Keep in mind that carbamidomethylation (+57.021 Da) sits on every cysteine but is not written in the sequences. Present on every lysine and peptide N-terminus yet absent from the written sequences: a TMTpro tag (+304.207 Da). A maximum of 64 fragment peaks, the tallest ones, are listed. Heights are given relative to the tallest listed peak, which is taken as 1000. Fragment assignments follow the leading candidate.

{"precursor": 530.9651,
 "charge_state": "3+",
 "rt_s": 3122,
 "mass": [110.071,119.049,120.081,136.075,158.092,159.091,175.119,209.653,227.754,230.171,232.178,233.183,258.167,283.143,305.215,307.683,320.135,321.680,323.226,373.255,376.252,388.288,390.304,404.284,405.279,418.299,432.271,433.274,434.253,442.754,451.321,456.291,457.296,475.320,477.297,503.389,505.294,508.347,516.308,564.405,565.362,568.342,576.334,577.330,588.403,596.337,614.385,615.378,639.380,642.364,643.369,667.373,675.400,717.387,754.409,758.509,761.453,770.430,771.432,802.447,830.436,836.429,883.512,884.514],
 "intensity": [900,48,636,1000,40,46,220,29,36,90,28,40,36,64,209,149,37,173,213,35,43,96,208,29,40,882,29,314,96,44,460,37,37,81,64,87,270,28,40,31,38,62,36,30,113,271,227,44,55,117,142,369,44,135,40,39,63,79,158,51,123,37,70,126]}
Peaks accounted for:
451.321  y_1+ +K
614.385  y_2+ +Y
761.453  y_3+ +F
433.274  b_1+ +Q
596.337  b_2+ +Y
667.373  b_3+ +A
830.436  b_4+ +Y
405.279  a_1+
568.342  a_2+
639.380  a_3+
802.447  a_4+
120.081  imm(F)
136.075  imm(Y)
305.215  intact tag
Proposed sequence: QYAYFYK (confident, 98%)
PTMs: only the fixed ones | Calculated monoisotopic mass: 1589.8739 Da | Error: -0.3 ppm | Explained intensity: 41% | Backbone bonds with an ion: 6 of 6 | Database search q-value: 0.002 | Protein: Actin-histidine N-methyltransferase (SETD3, Q86TU7) | Position in protein: 216-222

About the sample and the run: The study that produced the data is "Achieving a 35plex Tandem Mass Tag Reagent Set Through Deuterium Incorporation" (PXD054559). organism=Homo sapiens. The peptides result from digestion with trypsin. Note that fragmentation was by HCD.